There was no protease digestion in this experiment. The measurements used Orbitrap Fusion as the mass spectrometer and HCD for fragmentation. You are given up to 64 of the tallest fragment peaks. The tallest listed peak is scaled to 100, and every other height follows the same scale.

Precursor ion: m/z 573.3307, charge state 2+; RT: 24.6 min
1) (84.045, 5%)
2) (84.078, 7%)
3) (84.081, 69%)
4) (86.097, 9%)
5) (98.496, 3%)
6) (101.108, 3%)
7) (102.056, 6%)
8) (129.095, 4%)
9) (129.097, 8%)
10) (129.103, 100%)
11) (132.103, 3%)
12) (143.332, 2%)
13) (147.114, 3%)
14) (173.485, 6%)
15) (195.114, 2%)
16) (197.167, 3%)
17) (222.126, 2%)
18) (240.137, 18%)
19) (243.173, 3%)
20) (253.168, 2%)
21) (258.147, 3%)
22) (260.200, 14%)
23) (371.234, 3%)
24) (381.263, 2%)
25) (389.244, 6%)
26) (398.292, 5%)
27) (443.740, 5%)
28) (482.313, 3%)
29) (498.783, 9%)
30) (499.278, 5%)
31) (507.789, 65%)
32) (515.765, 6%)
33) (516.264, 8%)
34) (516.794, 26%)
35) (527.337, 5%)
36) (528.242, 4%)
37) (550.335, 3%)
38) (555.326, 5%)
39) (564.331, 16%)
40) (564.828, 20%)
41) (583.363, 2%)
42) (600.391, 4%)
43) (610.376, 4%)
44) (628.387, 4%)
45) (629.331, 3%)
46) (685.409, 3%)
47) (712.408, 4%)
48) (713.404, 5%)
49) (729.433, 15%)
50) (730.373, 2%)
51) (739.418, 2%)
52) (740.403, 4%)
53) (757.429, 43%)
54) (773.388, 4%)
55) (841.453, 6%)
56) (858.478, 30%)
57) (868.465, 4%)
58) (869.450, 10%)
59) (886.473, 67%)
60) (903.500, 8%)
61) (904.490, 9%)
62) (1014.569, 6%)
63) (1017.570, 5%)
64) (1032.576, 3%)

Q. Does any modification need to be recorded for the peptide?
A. Negative.

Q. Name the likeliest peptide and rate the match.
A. KLRETEEKL
P(correct): 0.99
Could also be: none in contention

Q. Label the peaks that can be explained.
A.
Imm-K-NH3 84.081
b7 886.473
b8^2 507.789
b6 757.429
a7 858.478
p-NH3^2 564.828
int(EK-H2O) 240.137
p-H2O^2 564.331
a6 729.433
y2 260.200
b7-NH3 869.450
b8-H2O^2 498.783
Imm-L/I 86.097
y7 904.490
y3 389.244
b8 1014.569
Imm-E 102.056
b4 527.337
b3 398.292
b8-NH3^2 499.278
b7^2 443.740
Imm-E-H2O 84.045
y8 1017.570
a5 600.391
b6-NH3 740.403
b5-H2O 610.376
b5 628.387
b7-H2O 868.465
y2-NH3 243.173
y1 132.103
y3-H2O 371.234
int(EK) 258.147
a1 101.108
b6-H2O 739.418
y6-H2O 730.373
b3-NH3 381.263

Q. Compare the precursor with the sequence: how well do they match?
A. Expected m/z 573.3299; deviation +1.4 ppm.